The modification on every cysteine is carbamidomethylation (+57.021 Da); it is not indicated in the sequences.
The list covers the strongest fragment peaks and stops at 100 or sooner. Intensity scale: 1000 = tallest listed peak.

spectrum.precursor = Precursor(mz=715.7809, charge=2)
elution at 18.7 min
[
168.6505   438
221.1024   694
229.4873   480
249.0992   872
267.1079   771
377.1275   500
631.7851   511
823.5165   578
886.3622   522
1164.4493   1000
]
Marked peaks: 886.3622 [y7], 1164.4493 [y9 +DY], 267.1079 [b2 +EH], 249.0992 [b2-H2O]
Top hit: EHDYTCDFTDK
Probability: 60%

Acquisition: Sample conditions: organism: Plasmodium falciparum; strain: NF54; extract: streptavidin pull-down of biotinylated proteins; method: nanoLC-MS/MS Orbitrap Exploris 480 DDA positive mode. The protease here was trypsin. The technique used to fragment the peptides was HCD.